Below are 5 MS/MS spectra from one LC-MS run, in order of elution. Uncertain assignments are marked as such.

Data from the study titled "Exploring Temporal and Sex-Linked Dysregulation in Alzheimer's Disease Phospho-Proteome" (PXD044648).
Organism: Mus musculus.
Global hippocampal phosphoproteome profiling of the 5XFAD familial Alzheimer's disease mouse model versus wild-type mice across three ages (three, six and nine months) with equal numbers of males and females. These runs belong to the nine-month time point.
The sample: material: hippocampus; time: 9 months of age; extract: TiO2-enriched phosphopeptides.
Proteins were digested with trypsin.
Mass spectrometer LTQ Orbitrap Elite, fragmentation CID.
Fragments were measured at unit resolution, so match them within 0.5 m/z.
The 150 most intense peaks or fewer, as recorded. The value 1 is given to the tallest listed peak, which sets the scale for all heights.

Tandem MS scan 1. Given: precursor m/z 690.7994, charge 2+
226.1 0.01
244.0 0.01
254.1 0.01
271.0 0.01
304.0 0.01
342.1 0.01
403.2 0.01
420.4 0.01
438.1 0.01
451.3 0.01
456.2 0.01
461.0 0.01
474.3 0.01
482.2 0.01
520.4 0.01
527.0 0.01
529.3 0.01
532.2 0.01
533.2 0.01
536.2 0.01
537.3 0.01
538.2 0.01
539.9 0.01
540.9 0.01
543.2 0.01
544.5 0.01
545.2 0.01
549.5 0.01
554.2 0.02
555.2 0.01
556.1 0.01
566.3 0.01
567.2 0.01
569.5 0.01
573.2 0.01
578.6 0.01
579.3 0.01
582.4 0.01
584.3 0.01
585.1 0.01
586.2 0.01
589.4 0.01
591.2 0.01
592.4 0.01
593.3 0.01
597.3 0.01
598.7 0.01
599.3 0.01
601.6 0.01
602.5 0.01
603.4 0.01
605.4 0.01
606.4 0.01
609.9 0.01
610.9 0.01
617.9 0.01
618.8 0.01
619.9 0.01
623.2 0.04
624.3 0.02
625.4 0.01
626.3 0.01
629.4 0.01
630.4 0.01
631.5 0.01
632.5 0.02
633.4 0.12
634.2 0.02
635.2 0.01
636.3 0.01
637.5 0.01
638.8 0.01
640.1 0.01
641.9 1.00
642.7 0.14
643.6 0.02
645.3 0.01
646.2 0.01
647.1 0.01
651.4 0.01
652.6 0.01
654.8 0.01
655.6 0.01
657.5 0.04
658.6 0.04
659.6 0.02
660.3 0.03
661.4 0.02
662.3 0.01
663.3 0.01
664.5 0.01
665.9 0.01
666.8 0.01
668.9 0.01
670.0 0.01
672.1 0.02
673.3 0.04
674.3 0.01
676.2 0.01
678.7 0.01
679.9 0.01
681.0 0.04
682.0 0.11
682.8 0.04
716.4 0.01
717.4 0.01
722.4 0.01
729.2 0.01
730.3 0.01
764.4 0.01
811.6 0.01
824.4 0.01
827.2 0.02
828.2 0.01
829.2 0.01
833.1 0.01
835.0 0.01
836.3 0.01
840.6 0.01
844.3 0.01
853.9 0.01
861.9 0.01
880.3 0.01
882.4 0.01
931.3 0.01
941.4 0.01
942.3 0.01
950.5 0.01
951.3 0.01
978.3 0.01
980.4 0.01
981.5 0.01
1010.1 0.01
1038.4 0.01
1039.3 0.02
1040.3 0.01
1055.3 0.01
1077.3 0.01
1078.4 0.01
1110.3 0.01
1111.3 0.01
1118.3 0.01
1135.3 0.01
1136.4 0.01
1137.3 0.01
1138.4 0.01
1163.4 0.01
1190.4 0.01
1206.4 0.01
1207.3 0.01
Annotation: 554.2 -> b5, 555.2 -> b5+i, 623.2 -> b6-98, 633.4 -> y11(2+), 641.9 -> precursor-98(2+), 660.3 -> y6, 682.0 -> precursor-18(2+), 827.2 -> y7, 828.2 -> y7+i
Candidate sequences:
* NRAPDS[+79.9663]GAEVER [90%]
Chemical formula: C51H86N19O24P
Share of listed intensity explained: 56%

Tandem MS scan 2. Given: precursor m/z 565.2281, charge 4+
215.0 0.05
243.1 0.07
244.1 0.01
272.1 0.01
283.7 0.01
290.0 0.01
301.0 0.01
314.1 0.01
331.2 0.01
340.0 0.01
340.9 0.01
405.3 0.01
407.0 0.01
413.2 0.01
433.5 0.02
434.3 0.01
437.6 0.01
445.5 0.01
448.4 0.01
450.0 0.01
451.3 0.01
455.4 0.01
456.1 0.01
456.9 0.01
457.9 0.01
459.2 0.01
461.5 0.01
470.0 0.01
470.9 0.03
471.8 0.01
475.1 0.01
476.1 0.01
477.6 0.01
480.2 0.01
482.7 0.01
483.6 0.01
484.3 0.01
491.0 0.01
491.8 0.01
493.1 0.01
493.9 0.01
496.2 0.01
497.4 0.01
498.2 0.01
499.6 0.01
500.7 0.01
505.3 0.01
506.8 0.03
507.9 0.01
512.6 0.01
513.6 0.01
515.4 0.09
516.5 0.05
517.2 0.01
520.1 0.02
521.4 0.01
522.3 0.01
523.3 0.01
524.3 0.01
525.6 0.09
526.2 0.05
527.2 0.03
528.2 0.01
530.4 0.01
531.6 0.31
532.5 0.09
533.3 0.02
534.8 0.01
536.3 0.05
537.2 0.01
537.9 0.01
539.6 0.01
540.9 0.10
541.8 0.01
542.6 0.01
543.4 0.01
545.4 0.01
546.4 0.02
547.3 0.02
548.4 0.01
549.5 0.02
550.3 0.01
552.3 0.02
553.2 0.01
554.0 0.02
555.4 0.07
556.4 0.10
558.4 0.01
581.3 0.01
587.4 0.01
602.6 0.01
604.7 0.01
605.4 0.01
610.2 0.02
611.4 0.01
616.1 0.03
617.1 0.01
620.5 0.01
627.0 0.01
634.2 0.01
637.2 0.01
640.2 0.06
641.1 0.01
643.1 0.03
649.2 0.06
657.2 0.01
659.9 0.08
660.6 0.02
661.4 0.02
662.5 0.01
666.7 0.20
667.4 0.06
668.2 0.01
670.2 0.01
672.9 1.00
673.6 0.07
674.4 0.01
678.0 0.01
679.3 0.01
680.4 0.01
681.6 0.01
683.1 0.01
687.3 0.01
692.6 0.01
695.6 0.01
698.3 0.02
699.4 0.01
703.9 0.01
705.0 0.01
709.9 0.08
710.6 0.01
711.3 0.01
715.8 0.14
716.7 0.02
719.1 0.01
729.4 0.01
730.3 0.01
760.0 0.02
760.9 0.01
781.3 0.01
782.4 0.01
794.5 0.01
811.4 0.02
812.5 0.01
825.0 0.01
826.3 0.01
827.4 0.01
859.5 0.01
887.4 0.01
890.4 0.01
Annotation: 215.0 -> a2, 243.1 -> b2, 470.9 -> b9(2+), 515.4 -> y5-98, 525.6 -> y9(2+), 536.3 -> b10(2+), 540.9 -> precursor-98(4+), 659.9 -> y11(2+), 666.7 -> y18-18(3+), 672.9 -> y18(3+), 715.8 -> y19(3+)
Candidate sequences:
* LEAVSHTSDMHC[+57.0215]GYGDS[+79.9663]PSK [60%]
* LEAVSHTSDMHC[+57.0215]GY[+79.9663]GDSPSK [25%]
* LEAVSHTSDMHC[+57.0215]GYGDSPS[+79.9663]K [10%]
The peaks do not settle the modification site.

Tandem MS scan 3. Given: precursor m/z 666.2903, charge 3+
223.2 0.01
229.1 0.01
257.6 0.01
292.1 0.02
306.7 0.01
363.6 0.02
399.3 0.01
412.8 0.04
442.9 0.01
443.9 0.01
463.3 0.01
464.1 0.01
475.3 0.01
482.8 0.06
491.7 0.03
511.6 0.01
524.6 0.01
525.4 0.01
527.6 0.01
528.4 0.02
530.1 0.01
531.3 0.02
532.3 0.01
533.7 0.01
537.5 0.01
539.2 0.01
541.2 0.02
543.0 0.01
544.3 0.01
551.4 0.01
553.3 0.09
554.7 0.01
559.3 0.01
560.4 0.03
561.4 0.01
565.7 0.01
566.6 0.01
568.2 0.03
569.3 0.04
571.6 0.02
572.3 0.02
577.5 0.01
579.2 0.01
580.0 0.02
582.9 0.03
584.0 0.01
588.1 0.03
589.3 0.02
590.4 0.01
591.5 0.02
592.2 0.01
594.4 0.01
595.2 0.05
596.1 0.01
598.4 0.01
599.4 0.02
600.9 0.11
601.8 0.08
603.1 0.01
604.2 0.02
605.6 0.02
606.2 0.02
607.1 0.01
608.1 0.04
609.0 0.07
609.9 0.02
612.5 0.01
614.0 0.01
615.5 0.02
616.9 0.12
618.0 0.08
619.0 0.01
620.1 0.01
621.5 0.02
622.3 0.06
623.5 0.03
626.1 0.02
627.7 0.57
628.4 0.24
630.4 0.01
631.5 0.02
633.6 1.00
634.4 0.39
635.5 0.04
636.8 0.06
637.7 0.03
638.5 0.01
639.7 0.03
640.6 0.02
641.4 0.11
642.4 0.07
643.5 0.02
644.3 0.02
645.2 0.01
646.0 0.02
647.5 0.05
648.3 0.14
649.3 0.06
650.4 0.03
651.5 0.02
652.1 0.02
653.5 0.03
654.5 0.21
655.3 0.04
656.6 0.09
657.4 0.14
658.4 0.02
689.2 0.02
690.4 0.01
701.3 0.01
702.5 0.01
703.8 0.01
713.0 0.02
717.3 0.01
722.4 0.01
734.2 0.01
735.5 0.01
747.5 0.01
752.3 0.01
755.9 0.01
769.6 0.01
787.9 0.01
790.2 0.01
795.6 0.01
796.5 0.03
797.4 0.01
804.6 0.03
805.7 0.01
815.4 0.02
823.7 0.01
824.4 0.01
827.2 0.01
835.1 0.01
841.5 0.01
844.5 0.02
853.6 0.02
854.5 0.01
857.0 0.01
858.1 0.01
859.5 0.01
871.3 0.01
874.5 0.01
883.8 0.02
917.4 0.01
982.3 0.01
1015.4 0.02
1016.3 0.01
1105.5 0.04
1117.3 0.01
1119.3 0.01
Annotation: 491.7 -> y9(2+), 595.2 -> y5-17, 596.1 -> y5-17+i, 633.6 -> precursor-98(3+), 656.6 -> y12(2+)
Candidate sequences:
* YKNS[+79.9663]LETVGTPDS[+79.9663]GRGR [75%]
* YKNSLET[+79.9663]VGTPDS[+79.9663]GRGR [15%]
* YKNSLETVGT[+79.9663]PDS[+79.9663]GRGR [10%]
The peaks do not settle the modification site.

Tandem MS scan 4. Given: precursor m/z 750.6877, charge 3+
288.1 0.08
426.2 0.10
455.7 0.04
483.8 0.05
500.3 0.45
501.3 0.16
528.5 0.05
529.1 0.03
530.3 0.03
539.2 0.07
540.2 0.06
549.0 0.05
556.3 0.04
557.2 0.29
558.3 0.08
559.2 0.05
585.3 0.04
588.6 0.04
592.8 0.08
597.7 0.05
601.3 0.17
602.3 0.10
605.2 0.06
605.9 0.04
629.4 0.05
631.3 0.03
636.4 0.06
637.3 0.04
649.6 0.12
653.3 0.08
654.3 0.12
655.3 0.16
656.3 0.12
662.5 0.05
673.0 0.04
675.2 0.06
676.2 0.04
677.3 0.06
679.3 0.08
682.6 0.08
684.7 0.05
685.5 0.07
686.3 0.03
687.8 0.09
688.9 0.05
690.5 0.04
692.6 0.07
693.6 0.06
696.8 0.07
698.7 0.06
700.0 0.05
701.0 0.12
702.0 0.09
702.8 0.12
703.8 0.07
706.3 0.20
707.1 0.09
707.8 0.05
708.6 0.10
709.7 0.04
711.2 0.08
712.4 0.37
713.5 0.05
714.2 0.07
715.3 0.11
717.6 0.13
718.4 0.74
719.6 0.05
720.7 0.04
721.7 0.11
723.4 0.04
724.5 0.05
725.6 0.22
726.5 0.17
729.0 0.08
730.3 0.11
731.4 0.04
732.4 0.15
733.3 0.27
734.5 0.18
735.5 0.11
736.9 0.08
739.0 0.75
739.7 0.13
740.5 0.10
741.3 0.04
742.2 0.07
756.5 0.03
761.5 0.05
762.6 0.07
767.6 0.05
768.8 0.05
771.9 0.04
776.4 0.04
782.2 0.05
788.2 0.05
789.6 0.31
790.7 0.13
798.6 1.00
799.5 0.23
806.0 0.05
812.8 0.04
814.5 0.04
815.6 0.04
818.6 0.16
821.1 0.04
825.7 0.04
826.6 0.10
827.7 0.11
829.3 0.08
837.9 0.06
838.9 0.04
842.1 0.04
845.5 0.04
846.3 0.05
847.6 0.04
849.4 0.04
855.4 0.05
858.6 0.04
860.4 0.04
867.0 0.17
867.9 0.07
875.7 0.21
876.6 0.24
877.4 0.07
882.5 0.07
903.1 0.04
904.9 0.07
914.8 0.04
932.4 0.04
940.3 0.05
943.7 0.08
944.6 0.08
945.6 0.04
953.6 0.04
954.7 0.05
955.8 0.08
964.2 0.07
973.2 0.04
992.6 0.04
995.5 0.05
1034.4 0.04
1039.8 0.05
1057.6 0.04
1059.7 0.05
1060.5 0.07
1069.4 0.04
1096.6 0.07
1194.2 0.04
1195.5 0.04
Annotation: 288.1 -> y2, 500.3 -> y4, 501.3 -> y4+i, 557.2 -> b5-98, 558.3 -> b5-98+i, 592.8 -> y10(2+), 601.3 -> y5, 649.6 -> y11(2+), 654.3 -> b6-98 or b11(2+), 655.3 -> b5, 706.3 -> y12(2+), 718.4 -> precursor-98(3+), 789.6 -> y14-18(2+), 798.6 -> y14(2+), 867.0 -> b15-18(2+), 875.7 -> b16-98(2+) or b15(2+), 943.7 -> y8
Candidate sequences:
* ENMS[+79.9663]LPSNLQLNDLTPDLR [65%]
* ENMSLPS[+79.9663]NLQLNDLTPDLR [35%]
The peaks do not settle the modification site.

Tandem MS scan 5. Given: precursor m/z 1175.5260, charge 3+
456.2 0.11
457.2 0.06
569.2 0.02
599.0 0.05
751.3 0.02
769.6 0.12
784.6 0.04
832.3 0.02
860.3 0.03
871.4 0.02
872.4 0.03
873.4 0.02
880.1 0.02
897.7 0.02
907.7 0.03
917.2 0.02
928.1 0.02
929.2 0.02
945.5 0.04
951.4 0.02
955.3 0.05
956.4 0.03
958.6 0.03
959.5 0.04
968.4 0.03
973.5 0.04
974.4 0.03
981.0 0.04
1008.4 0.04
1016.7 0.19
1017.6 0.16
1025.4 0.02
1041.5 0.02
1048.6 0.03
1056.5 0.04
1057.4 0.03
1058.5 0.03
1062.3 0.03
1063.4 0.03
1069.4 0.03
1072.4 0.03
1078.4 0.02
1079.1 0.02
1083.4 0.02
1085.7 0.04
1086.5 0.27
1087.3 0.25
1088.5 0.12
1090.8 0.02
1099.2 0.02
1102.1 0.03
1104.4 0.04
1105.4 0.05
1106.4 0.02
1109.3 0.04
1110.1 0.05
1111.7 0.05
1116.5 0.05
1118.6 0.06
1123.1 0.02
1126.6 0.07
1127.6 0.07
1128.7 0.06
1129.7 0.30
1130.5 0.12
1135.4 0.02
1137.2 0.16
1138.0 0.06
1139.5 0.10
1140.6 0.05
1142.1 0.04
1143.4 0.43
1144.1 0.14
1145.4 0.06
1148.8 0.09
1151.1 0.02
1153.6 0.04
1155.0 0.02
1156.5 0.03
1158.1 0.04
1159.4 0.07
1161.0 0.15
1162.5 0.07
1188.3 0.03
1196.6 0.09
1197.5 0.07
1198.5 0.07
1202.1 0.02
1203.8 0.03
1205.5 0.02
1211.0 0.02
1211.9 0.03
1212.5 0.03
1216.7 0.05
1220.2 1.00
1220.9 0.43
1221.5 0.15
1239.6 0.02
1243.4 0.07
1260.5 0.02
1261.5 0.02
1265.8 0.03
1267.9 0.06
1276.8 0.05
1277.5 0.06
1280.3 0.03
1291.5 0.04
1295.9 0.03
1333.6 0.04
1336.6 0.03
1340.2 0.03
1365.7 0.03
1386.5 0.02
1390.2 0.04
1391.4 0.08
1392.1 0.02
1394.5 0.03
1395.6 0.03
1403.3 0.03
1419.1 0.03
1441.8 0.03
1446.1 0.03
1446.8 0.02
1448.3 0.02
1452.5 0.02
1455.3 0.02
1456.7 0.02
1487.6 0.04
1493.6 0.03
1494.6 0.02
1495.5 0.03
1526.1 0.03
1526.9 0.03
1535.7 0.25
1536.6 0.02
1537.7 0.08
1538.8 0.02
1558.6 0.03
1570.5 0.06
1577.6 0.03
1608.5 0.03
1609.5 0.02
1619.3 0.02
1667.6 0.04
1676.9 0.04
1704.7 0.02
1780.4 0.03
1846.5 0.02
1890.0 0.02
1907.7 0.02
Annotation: 456.2 -> y4, 569.2 -> y5, 769.6 -> y14(2+), 860.3 -> b7, 871.4 -> y8, 973.5 -> b8, 1016.7 -> y18(2+), 1086.5 -> b9, 1129.7 -> y20(2+), 1196.6 -> y11, 1197.5 -> y11+i, 1220.2 -> y21(2+), 1493.6 -> b12, 1494.6 -> b12+i, 1537.7 -> y14, 1538.8 -> y14+i
Candidate sequences:
* LQC[+57.0215]DVEDIIT[+79.9663]PEPETS[+79.9663]PPFPDLSSQLPPSR [80%]
* LQC[+57.0215]DVEDIIT[+79.9663]PEPET[+79.9663]SPPFPDLSSQLPPSR [10%]
The peaks do not settle the modification site.